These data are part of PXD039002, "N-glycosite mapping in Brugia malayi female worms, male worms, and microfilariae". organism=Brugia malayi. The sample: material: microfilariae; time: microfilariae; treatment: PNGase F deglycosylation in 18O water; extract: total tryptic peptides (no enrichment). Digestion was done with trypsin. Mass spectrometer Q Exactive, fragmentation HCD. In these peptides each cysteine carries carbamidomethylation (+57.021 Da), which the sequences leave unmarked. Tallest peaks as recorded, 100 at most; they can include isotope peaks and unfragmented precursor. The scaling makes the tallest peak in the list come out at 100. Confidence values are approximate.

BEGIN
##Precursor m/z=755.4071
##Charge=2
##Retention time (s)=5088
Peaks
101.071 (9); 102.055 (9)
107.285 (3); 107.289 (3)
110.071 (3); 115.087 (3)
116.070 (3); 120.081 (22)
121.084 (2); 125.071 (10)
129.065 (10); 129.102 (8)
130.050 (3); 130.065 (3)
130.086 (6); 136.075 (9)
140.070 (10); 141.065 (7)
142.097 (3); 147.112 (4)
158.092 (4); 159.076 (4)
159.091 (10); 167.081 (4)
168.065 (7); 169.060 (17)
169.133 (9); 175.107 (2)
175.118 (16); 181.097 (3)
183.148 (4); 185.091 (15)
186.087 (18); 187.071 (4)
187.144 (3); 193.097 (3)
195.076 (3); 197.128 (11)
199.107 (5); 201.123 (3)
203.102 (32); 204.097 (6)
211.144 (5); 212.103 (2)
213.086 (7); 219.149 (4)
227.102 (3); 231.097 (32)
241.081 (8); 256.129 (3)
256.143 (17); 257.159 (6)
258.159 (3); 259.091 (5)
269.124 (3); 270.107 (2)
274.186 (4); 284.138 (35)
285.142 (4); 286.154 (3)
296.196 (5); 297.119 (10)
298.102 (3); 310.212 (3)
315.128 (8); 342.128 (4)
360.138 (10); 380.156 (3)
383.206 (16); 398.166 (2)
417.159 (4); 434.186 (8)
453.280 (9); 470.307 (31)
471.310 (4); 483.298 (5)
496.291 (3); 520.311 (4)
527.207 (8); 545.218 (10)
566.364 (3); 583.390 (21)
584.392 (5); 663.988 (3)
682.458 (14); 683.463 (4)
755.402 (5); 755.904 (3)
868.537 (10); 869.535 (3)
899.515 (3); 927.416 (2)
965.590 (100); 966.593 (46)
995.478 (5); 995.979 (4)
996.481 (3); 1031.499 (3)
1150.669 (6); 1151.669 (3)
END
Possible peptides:
1. TEEGQPWVLPVVR, confident
Modifications: none; Chemical formula: C69H108N18O20; Calculated monoisotopic mass: 1508.7987 Da; Precursor mass error: +0.6 ppm; Intensity explained: 74%; Bonds covered: 10 of 12; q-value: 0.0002
Ion assignments: 101.07 = imm. Q, 102.06 = imm. E, 158.09 = y1-NH3, 159.08 = int(EG-CO), 159.09 = imm. W, 169.06 = int(EG-H2O), 169.13 = int(PV-CO), 175.12 = y1, 183.15 = int(LP-CO), 186.09 = int(GQ), 187.07 = int(EG), 197.13 = int(PV), 203.10 = a2, 211.14 = int(LP), 213.09 = b2-H2O, 231.10 = b2, 241.08 = int(EE-H2O), 256.14 = int(PW-CO), 257.16 = y2-NH3, 258.16 = int(WV-CO), 259.09 = int(EE), 274.19 = y2, 284.14 = int(PW), 285.14 = int(PW) M+1, 286.15 = int(WV), 296.20 = int(PVV), 297.12 = int(EGQ-H2O), 310.21 = int(VLP), 315.13 = int(EGQ), 342.13 = b3-H2O, 360.14 = b3, 383.21 = int(PWV), 417.16 = b4, 453.28 = y4-NH3, 470.31 = y4, 471.31 = y4 M+1, 483.30 = y8²⁺, 496.29 = int(PWVL), 527.21 = b5-H2O, 545.22 = b5, 566.36 = y5-NH3, 583.39 = y5, 584.39 = y5 M+1, 682.46 = y6, 683.46 = y6 M+1, 755.40 = precursor²⁺, 755.90 = precursor²⁺ M+1, 868.54 = y7, 869.54 = y7 M+1, 927.42 = b8, 965.59 = y8, 966.59 = y8 M+1, 1150.67 = y10, 1151.67 = y10 M+1